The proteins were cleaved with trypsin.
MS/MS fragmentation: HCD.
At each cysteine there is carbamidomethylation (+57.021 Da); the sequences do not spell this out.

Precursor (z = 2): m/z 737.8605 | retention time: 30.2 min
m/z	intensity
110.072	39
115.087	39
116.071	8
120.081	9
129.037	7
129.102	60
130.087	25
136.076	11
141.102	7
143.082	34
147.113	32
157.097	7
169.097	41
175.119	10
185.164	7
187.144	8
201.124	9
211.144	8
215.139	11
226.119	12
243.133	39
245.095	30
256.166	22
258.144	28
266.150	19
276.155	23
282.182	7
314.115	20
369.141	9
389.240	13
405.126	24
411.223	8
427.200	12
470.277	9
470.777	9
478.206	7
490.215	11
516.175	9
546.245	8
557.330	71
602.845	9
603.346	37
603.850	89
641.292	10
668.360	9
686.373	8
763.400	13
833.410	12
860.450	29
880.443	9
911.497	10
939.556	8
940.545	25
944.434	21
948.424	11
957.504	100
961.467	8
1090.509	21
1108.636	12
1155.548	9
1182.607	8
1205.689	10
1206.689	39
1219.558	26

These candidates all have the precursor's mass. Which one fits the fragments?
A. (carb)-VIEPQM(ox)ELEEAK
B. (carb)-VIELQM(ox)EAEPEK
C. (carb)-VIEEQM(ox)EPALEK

(C)
Matching the b and y ions to the spectrum gives 5 for A, 6 for B and 11 for C.

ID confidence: 0.90
Fragment annotation: {"y1": 147.113, "y2": 276.155, "y3": 389.240, "y5": 557.330, "y6": 686.373, "y7": 833.410, "y8": 961.467, "y9": 1090.509, "y10": 1219.558, "b1": 143.082, "b2": 256.166, "y1-18": 129.102, "y1-17": 130.087, "y2-18": 258.144, "y6-18": 668.360, "y8-17": 944.434, "y10-64": 1155.548, "a1": 115.087, "internal-PAL": 282.182, "internal-EPAL": 411.223}